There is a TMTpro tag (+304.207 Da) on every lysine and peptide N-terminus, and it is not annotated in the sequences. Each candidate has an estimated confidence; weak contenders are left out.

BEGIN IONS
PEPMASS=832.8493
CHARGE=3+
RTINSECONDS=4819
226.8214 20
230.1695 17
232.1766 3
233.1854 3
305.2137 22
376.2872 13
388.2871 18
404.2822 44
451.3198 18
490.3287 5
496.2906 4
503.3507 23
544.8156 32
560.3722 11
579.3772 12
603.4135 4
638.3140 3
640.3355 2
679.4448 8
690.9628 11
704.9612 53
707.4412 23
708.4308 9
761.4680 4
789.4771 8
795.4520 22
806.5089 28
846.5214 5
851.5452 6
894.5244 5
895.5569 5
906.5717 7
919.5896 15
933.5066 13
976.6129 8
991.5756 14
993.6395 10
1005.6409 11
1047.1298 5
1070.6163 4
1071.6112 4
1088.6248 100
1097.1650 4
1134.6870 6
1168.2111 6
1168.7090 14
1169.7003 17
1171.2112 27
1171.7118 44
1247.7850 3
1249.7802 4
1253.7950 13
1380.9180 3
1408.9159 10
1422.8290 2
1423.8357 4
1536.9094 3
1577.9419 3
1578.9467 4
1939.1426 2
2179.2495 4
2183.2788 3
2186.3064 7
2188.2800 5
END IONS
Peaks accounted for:
451.3198 y(1) +K
579.3772 y(2) +Q
795.4520 y(4) +SE
894.5244 y(5) +V
991.5756 y(6) +P
496.2906 y(6)^2
1088.6248 y(7) +P
544.8156 y(7)^2
1577.9419 y(9) +GK
789.4771 y(9)^2
895.5569 y(11)^2 +VL
1047.1298 y(14)^2 +VGF
404.2822 b(1) +V
503.3507 b(2) +V
560.3722 b(3) +G
707.4412 b(4) +F
806.5089 b(5) +V
919.5896 b(6) +L
976.6129 b(7) +G
1408.9159 b(8) +K
704.9612 b(8)^2
851.5452 b(11)^2 +PPV
1070.6163 y(7)-H2O
376.2872 a(1)
679.4448 a(4)
1380.9180 a(8)
490.3287 int(GK)
603.4135 int(LGK)
638.3140 int(PPVSEQ)
305.2137 tag ion
1071.6112 y(7)-H2O 13C
1578.9467 y(9) 13C
Rank 1: VVGFVLGKPPVSEQK
Certainty: 99%
Other contenders: none found
PTMs: only the fixed ones | Elemental formula: C98[13C]21H197N21[15N]6O29 | Monoisotopic mass: 2495.5297 Da | Observed mass: 2495.526 Da | Order not shown by the fragments: S12-E13

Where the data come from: Protease for the digest: trypsin. Spectrometer: Orbitrap Fusion Lumos.